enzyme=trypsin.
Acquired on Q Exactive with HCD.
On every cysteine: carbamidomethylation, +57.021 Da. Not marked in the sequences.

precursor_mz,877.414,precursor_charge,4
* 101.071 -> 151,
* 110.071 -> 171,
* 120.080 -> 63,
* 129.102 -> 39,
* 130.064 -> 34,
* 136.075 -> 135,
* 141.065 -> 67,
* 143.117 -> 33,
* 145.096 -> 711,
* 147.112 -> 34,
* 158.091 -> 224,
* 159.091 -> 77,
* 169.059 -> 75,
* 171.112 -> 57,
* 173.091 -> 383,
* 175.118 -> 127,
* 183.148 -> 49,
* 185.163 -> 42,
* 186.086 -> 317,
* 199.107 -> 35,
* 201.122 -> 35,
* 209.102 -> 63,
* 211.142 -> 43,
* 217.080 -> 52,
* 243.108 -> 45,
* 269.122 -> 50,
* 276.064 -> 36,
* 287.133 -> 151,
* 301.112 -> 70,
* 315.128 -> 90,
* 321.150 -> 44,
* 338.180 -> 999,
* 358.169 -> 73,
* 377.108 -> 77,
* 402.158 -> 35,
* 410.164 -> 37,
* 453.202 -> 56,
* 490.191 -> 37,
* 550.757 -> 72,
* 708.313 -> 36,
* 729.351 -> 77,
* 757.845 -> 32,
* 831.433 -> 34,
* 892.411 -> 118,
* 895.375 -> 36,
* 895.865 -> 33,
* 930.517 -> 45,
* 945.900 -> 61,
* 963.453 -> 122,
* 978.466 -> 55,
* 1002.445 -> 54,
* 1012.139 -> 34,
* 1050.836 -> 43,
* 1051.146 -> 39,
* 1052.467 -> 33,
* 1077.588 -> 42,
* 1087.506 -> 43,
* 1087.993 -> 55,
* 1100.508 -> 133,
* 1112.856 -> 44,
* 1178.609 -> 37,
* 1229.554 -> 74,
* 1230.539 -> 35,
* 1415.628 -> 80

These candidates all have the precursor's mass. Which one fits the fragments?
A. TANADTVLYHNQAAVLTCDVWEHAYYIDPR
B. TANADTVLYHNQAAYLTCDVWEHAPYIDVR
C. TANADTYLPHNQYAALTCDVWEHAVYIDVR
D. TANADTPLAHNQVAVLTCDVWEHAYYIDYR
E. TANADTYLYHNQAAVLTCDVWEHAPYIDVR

D fits best. Tally of matched b and y ions: 6 for A, 7 for B, 7 for C, 21 for D and 7 for E.

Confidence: near certain, 99%
Peak assignments:
- y2, 338.180
- a2, 145.096
- b2, 173.091
- int AN, 186.086
- y1-NH3, 158.091
- imm H, 110.071
- b3, 287.133
- imm Q, 101.071
- imm Y, 136.075
- y8, 1100.508
- y1, 175.118
- y7, 963.453
- y6, 892.411
- y10, 1415.628
- int TCD, 377.108
- imm W, 159.091
- y5, 729.351
- y9, 1229.554
- b4, 358.169
- y8 2+, 550.757
- int NAD, 301.112
- int AH, 209.102
- y14 2+, 945.900
- int VA, 171.112
- y3, 453.202
- y24 3+, 978.466
- y15 2+, 1002.445
- int DT, 217.080
- b3-H2O, 269.122
- int PL-CO, 183.148
- int NQ, 243.108
- y2-NH3, 321.150
- int PL, 211.142
- y17 2+, 1087.506
- int LTCD, 490.191
- y13 2+, 895.375
- int CD, 276.064
- y10 2+, 708.313
- int TP, 199.107
- int NADT, 402.158
- y25 3+, 1012.139
- int VA-CO, 143.117
- y11 2+, 757.845